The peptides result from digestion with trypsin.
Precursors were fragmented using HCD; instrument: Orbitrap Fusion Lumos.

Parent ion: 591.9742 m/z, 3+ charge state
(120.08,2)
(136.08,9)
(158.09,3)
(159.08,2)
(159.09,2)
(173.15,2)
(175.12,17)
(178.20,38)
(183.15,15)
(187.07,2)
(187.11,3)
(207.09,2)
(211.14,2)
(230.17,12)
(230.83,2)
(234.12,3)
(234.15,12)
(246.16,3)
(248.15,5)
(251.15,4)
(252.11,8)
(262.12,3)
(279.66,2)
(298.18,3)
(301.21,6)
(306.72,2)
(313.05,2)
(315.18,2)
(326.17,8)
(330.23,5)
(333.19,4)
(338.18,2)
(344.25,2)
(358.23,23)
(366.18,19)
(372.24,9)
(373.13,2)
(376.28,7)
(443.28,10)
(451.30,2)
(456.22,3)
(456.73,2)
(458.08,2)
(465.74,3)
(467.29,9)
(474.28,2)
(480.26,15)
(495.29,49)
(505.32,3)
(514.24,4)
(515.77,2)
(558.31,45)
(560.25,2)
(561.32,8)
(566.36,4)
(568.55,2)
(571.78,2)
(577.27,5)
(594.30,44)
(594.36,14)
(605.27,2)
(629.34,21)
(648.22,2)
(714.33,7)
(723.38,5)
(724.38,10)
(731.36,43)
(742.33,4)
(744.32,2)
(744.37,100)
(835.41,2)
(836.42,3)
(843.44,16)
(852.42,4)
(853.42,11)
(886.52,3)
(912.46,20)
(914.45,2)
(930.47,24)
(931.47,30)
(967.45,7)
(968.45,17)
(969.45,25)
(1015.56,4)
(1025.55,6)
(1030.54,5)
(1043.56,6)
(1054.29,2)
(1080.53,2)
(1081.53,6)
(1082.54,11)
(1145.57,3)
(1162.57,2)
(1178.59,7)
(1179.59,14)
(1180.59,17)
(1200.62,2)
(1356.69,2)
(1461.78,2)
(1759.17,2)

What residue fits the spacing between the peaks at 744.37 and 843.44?
Measured gap 99.07 versus residue mass 99.07: a match to valine (V).

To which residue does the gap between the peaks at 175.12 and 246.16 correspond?
It works out to 71.04, which fits alanine (A) (residue mass 71.04).

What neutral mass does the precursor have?
By the relation M = (m/z − 1.00728) × 3, M is 1772.901 Da.

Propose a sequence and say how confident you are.
[+229.1629]-AAADADVSLHNFSAR, 0.99

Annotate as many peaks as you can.
| m/z | ion |
|---|---|
| 744.37 | b6 |
| 558.31 | b4 |
| 594.30 | y5 |
| 731.36 | y6 |
| 931.47 | y8 |
| 930.47 | b8 |
| 629.34 | b5 |
| 912.46 | b8-H2O |
| 366.18 | y6++ |
| 175.12 | y1 |
| 843.44 | b7 |
| 480.26 | y4 |
| 230.17 | tag ion |
| 443.28 | b3 |
| 372.24 | b2 |
| 252.11 | int. HN |
| 714.33 | y6-NH3 |
| 1025.55 | b9-H2O |
| 301.21 | b1 |
| 1043.56 | b9 |
| 577.27 | y5-NH3 |
| 1030.54 | y9 |
| 1015.56 | a9 |
| 251.15 | int. LH |
| 333.19 | y3 |
| 158.09 | y1-NH3 |
| 246.16 | y2 |
| 234.12 | int. NF-CO |
| 262.12 | int. NF |
| 1145.57 | y10 |
| 187.11 | int. VS |
| 914.45 | y8-NH3 |
| 338.18 | int. SLH |
| 515.77 | y9++ |
| 373.13 | int. ADAD |
| 344.25 | a2 |
| 120.08 | immonium F |
| 187.07 | int. AD |
| 315.18 | y3-H2O |
| 159.08 | int. SA |
Likely interfering peptide: [+229.1629]-QHVPLDEYSANLR, charge 3, m/z 590.98; its peaks: b2 495.29, b3 594.36, y6 723.38, y7 852.42, y8 967.45, y9 1080.53